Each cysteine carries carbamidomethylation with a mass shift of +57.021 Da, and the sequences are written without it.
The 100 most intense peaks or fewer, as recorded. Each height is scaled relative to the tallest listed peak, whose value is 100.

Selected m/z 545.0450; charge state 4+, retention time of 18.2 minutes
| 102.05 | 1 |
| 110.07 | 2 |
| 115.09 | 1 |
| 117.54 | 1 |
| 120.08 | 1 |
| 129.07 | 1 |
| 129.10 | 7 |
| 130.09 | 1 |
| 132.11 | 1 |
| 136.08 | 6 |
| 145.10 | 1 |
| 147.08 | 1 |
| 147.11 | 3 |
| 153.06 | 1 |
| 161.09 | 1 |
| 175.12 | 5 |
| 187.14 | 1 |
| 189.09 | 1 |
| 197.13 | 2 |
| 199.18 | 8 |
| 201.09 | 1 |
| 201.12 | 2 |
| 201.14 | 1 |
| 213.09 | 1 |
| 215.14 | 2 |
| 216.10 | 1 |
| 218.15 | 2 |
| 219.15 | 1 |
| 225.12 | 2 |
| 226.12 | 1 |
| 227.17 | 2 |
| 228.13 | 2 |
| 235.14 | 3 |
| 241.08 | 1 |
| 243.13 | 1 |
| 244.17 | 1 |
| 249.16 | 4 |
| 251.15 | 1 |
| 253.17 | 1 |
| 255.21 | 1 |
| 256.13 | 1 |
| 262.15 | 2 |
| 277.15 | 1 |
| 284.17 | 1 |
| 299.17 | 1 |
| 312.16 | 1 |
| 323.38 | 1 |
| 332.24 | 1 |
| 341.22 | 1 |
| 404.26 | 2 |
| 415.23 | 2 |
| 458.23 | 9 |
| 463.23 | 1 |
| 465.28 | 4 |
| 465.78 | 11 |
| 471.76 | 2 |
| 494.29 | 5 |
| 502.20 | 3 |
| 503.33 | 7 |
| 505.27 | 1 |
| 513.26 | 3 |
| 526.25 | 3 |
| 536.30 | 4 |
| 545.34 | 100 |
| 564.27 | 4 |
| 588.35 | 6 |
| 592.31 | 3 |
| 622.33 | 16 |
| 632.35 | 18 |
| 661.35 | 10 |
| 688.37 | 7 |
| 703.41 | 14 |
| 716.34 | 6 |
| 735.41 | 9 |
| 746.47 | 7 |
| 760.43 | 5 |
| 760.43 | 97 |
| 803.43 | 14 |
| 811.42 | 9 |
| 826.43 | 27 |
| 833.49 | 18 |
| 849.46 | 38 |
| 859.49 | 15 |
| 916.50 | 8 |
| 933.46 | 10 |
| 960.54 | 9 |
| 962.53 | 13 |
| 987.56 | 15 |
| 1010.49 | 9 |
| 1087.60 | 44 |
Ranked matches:
  LIYSHNLTSTSTVGAEVTRK [90%]
Monoisotopic mass: 2176.1488 Da; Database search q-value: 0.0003; Protein match: Uncharacterized protein (CHLRE_05g241950v5, A8I528); Protein positions: 187-206; Species: Chlamydomonas reinhardtii; Order taken from the database: Y3-T8, S9-S11, A15-E16, T18-R19
Fragment assignments:
- y1, 147.11
- y3, 404.26
- y4, 503.33
- y6, 703.41
- y6^3, 235.14
- y7, 760.43
- y8, 859.49
- y9, 960.54
- b2, 227.17
- b8^2, 471.76
- y1-H2O, 129.10
- y1-NH3, 130.09
- a2, 199.18
- internal VGA, 228.13
- internal YSHN, 502.20
- imm E, 102.05
- imm H, 110.07
- imm Y, 136.08
Likely co-fragmented peptide: KLNLGVGAYR/2 at m/z 545.82, with y1 175.12, y6 622.33, y7 735.41, y8 849.46, y9 962.53

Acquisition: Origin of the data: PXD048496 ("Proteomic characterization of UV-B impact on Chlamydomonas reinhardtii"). organism=Chlamydomonas reinhardtii. Experimental condition: material: cells, membrane-enriched pellet; treatment: control (UV-B blocked); time: 16 h; medium: High Salt Medium. The proteins underwent trypsin digestion. Acquired on Q Exactive HF.